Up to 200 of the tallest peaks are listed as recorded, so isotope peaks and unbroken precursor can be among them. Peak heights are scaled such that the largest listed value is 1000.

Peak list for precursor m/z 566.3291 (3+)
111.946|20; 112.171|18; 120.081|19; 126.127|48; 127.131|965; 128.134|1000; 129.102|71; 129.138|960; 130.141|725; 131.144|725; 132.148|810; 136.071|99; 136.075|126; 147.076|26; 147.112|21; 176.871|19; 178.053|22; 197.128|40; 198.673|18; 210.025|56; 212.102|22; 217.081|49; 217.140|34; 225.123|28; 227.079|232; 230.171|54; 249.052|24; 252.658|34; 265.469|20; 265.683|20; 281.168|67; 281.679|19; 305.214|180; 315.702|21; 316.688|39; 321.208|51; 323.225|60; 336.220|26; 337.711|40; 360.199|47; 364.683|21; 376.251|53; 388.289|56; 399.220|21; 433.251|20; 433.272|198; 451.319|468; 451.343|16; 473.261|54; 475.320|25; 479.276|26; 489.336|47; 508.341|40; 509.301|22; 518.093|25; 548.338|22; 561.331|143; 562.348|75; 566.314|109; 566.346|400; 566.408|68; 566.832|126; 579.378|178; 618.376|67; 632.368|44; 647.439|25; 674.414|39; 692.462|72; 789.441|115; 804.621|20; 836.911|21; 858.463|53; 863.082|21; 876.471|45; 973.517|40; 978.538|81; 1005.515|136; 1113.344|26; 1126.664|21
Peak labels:
* 126.13 = reporter
* 127.13 = reporter
* 128.13 = reporter
* 129.14 = reporter
* 130.14 = reporter
* 131.14 = reporter
* 132.15 = reporter
* 281.68 = y2-NH3++
* 305.21 = whole tag
* 433.27 = b1+
* 451.32 = y1+
* 561.33 = b2+
* 562.35 = y2-NH3+
* 579.38 = y2+
* 674.41 = b3+
* 692.46 = y3+
* 789.44 = b4+
* 858.46 = b5-H2O+
* 876.47 = b5+
* 1005.52 = b6+
Top candidate: (+304.21)-QQLDSELQK(+304.21)
Certainty: high
Chemical formula: C61[13C]14H127N15[15N]4O24
Precursor mass error: +0.1 ppm
Explained intensity: 70%
Bonds covered: 8 of 8
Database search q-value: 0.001
Observed mass: 1695.965 Da
Stretches of unproven order: none

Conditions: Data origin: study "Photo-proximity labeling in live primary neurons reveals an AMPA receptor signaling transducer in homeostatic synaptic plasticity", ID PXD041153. Species of origin: Rattus norvegicus. Sample conditions: material: primary neurons. The proteins were cleaved with trypsin. MS used: Orbitrap Exploris 480. Peaks come from MaxQuant's processed lists, in which most multiply charged fragments are given as 1+.